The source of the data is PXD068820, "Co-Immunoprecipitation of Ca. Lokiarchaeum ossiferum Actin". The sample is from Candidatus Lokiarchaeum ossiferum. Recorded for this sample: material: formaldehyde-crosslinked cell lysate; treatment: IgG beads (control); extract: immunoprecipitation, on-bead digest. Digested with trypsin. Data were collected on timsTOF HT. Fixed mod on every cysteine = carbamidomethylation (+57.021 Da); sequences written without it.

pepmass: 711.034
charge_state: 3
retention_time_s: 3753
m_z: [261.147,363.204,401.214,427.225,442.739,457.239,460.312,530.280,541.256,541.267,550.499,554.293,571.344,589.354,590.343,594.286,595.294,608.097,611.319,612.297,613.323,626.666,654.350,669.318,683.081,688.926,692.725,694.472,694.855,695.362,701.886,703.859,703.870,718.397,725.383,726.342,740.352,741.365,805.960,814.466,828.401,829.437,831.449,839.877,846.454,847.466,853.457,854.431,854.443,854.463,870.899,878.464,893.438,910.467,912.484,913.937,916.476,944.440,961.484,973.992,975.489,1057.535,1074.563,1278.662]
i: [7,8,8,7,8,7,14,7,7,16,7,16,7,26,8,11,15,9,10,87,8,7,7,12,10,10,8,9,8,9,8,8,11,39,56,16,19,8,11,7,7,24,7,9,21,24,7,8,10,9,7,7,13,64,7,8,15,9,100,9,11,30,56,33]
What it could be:
1. IADPSQIQGFLDQEESILK (confidence 99%)
Mods: none | Formula: C94H151N23O33 | Bond coverage: 12 of 18 | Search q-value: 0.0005 | Protein match: Thermosome subunit alpha (NEF87_004053, A0ABY6HW68) | Position in protein: 256-274 | Taxon: Candidatus Lokiarchaeum | Stretches of unproven order: I1-A2, P4-Q6, S16-K19
Interpreted peaks: 460.312 = y4, 589.354 = y5, 718.397 = y6, 846.454 = y7, 961.484 = y8, 1074.563 = y9, 611.319 = y10^2, 1278.662 = y11, 703.859 = y12^2, 916.476 = y16^2, 973.992 = y17^2, 612.297 = b6, 725.383 = b7, 910.467 = b9, 1057.535 = b10, 571.344 = y5-H2O, 829.437 = y7-NH3, 694.855 = y12-H2O^2, 594.286 = b6-H2O, 893.438 = b9-NH3, 457.239 = int(SQIQ), 554.293 = int(PSQIQ), 695.362 = y12-H2O^2 iso1